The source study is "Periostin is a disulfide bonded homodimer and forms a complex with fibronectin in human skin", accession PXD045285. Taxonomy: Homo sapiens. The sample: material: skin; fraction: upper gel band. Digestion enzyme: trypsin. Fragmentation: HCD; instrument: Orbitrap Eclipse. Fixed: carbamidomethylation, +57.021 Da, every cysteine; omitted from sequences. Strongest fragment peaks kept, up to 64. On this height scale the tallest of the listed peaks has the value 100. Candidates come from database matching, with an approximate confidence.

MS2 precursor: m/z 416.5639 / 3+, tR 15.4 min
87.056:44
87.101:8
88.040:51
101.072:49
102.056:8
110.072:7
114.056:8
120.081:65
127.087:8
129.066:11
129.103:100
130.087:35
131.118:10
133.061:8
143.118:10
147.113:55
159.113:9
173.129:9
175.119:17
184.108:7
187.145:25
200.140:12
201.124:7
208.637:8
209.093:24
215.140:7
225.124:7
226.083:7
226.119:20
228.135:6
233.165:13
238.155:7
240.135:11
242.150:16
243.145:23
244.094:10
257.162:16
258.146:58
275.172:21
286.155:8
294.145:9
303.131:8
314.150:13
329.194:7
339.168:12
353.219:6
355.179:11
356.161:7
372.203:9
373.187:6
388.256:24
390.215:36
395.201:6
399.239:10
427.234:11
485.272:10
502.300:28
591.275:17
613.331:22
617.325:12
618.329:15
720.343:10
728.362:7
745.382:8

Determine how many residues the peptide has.
Length: 10 residues.

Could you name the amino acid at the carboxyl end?
Lysine (K)

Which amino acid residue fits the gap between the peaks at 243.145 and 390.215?
Observed 147.070, residue mass 147.068, matched to phenylalanine (F).

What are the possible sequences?
NKFLDQNLQK
Assignment confidence: 0.99

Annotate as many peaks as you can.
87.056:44 a1
87.101:8 ?
88.040:51 immonium D
101.072:49 immonium Q
102.056:8 ?
110.072:7 ?
114.056:8 ?
120.081:65 immonium F
127.087:8 ?
129.066:11 ?
129.103:100 y1-H2O
130.087:35 y1-NH3
131.118:10 ?
133.061:8 ?
143.118:10 ?
147.113:55 y1
159.113:9 ?
173.129:9 ?
175.119:17 ?
184.108:7 ?
187.145:25 ?
200.140:12 internal-NL-CO
201.124:7 ?
208.637:8 ?
209.093:24 ?
215.140:7 ?
225.124:7 ?
226.083:7 ?
226.119:20 b2-NH3
228.135:6 internal-NL
233.165:13 ?
238.155:7 ?
240.135:11 ?
242.150:16 internal-LQ
243.145:23 b2
244.094:10 internal-DQ
257.162:16 y2-H2O
258.146:58 y2-NH3
275.172:21 y2
286.155:8 ?
294.145:9 ?
303.131:8 ?
314.150:13 ?
329.194:7 ?
339.168:12 ?
353.219:6 ?
355.179:11 ?
356.161:7 ?
372.203:9 b3-H2O
373.187:6 b3-NH3
388.256:24 y3
390.215:36 b3
395.201:6 ?
399.239:10 ?
427.234:11 ?
485.272:10 y4-NH3
502.300:28 y4
591.275:17 ?
613.331:22 y5-NH3
617.325:12 ?
618.329:15 b5
720.343:10 ?
728.362:7 ?
745.382:8 y6

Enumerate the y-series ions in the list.
y1, y2, y3, y4 and y6.

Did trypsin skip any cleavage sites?
Yes, 1: after K2.